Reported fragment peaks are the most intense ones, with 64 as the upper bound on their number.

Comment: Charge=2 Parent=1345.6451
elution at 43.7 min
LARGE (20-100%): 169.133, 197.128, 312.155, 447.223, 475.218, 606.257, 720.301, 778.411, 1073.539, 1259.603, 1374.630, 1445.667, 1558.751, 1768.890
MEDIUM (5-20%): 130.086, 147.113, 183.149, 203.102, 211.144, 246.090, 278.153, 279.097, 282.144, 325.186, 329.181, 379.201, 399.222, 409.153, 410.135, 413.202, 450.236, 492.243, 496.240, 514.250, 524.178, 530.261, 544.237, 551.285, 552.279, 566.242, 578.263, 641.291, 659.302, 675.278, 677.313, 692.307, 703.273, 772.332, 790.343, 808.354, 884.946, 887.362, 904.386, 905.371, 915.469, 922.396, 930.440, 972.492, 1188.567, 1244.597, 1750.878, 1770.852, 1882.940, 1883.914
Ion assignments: none
Candidate peptides: no reliable match
Measured neutral mass: 2689.276 Da

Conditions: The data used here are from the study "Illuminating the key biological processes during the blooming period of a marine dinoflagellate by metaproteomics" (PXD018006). Taxon: Prorocentrum donghaiense. Recorded for this sample: material: cells (field phytoplankton); setting: coastal sea, dinoflagellate bloom area; extract: tryptic peptides, high-pH reversed-phase fraction. The digesting enzyme was trypsin. Instrument: Q Exactive HF, HCD.